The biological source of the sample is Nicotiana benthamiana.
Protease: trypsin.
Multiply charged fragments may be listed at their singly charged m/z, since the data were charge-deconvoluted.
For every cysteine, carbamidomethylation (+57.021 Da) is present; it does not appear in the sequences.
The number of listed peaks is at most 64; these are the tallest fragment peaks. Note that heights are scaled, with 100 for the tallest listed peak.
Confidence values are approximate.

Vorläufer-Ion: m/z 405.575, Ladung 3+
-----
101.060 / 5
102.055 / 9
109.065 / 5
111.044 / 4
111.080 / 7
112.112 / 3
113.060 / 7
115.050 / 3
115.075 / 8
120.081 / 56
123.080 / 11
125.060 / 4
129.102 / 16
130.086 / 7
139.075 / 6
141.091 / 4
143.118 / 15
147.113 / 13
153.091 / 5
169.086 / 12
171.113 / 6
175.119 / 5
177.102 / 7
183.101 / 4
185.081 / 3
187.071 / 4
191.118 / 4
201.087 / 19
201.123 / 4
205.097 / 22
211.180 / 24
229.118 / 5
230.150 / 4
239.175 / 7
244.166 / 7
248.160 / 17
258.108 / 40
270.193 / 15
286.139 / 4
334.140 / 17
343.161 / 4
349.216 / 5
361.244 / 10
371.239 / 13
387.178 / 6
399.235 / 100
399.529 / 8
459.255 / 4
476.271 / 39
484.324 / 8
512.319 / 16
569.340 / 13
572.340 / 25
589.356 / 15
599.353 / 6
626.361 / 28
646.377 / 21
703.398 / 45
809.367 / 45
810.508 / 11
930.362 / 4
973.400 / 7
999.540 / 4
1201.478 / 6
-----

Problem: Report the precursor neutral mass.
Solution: From (m/z − 1.00728) × 3 we get 1213.703 Da.

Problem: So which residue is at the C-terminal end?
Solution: Residue: lysine (K).

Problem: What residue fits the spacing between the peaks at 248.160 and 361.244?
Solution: The interval measures 113.084 and matches leucine or isoleucine (L/I), residue mass 113.084.

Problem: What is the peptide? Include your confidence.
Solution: {"RLEIGGLDLTK": "very strong, 99%"}

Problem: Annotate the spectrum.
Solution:
m/z 102.055: E immonium
m/z 115.050: int. GG
m/z 129.102: y1-H2O
m/z 130.086: y1-NH3
m/z 143.118: int. IG-CO
m/z 147.113: y1
m/z 171.113: int. IG
m/z 191.118: b3-H2O(2+)
m/z 201.123: int. LD-CO
m/z 229.118: int. LD
m/z 230.150: y2-H2O
m/z 248.160: y2
m/z 270.193: b2
m/z 286.139: int. GLD
m/z 343.161: int. GGLD
m/z 361.244: y3
m/z 371.239: a3
m/z 399.235: b3
m/z 476.271: y4
m/z 484.324: a4
m/z 512.319: b4
m/z 569.340: b5
m/z 589.356: y5
m/z 626.361: b6
m/z 646.377: y6
m/z 703.398: y7

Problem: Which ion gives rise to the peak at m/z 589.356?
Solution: m/z 589.356 is assigned as y5, that is, the last 5 residues (LDLTK), charge 1+.

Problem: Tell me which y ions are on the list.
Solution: y1, y2, y3, y4, y5, y6 and y7.

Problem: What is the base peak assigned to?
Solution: For m/z 399.235, the assignment is b3: the first 3 residues (RLE), charge 1+.

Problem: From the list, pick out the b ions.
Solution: b2, b3, b4, b5 and b6.